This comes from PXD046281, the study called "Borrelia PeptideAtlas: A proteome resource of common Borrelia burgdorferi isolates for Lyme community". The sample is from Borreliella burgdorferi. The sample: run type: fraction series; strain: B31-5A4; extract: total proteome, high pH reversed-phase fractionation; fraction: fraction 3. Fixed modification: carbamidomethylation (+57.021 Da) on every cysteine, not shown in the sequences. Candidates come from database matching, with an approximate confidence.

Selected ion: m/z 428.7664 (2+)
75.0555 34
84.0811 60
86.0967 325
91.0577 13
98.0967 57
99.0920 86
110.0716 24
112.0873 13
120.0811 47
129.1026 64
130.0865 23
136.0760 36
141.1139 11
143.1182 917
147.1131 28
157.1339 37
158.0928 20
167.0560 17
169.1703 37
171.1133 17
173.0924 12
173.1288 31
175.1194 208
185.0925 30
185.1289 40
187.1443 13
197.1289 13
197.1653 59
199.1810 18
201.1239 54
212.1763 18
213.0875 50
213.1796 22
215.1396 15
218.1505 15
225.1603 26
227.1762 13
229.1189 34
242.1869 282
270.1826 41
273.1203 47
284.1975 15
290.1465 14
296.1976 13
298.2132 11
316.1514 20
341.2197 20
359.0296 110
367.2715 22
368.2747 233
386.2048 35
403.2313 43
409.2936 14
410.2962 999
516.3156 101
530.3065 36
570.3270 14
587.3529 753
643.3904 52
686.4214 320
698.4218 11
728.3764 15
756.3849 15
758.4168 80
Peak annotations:
m/z 175.1194: y1+
m/z 290.1465: y2+
m/z 403.2313: y3+
m/z 516.3156: y4+
m/z 686.4214: y6+
m/z 171.1133: b1+
m/z 341.2197: b3+
m/z 284.1975: b5++
m/z 158.0928: y1-NH3+
m/z 273.1203: y2-NH3+
m/z 386.2048: y3-NH3+
m/z 143.1182: a1+
m/z 84.0811: imm(K-NH3)
m/z 86.0967: imm(L/I)
m/z 112.0873: imm(R-NH3)
Matches:
1) [+42.0106]-KGIILN[+0.9840]R (99%)
Modified residues: acetylation on the N-terminus and deamidation on N6; Precursor error: +0.5 ppm; Cleavages seen: 5 of 6; Residues whose order the peaks leave open: G2-I3